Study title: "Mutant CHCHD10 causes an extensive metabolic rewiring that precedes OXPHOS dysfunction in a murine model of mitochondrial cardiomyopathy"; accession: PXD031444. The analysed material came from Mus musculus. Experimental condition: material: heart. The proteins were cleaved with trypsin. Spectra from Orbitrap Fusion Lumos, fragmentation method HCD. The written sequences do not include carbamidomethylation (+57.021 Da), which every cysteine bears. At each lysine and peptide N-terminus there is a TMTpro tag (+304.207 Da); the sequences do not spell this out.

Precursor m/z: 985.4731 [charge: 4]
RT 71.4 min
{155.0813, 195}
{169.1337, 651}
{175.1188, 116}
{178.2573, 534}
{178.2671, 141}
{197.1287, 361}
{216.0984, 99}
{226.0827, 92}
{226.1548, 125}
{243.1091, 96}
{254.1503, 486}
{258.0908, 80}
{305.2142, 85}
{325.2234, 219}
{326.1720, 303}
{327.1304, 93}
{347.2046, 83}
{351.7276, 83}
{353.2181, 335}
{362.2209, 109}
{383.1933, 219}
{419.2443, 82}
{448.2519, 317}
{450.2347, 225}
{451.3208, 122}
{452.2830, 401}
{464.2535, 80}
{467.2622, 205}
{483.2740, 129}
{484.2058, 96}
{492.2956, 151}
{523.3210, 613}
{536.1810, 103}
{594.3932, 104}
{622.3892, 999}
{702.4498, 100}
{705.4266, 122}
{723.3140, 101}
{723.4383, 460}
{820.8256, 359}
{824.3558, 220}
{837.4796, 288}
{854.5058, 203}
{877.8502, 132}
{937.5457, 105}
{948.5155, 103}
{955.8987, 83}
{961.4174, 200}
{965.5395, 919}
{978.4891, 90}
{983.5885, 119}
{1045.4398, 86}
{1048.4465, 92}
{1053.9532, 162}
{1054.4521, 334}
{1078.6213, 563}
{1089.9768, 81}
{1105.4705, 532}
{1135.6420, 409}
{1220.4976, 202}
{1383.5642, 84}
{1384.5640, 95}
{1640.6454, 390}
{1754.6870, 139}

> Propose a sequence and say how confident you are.
FAVTNQIGPVEVDSAPVGVNPCYDGSHTCDTTAR
P(correct): 0.99
Also possible: none found

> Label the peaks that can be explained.
622.3892 → b3
965.5395 → b6
169.1337 → PV-28 internal
523.3210 → b2
1078.6213 → b7
1105.4705 → y10
254.1503 → GPV internal
723.4383 → b4
1135.6420 → b8
452.2830 → b1
1640.6454 → y14
197.1287 → PV internal
820.8256 → y14^2+
353.2181 → PVGV internal
1054.4521 → y19^2+ isotope
448.2519 → y4
326.1720 → PVE internal
837.4796 → b5
824.3558 → y7
383.1933 → GPVE internal
467.2622 → PVGVN internal
1220.4976 → y11
961.4174 → y8
155.0813 → GP internal
1053.9532 → y19^2+
1754.6870 → y15
877.8502 → y15^2+
705.4266 → b4-18
175.1188 → y1
937.5457 → a6
594.3932 → a3
948.5155 → b6-17
536.1810 → PCYD internal
723.3140 → y6
216.0984 → TN internal
243.1091 → NQ internal
1384.5640 → y12 isotope
1048.4465 → y9
1045.4398 → y19-17^2+
305.2142 → tag ion
1383.5642 → y12
955.8987 → y17^2+
347.2046 → y3
258.0908 → PC internal

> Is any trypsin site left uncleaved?
No, none.

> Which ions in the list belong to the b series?
b1, b2, b3, b4, b5, b6, b7 and b8.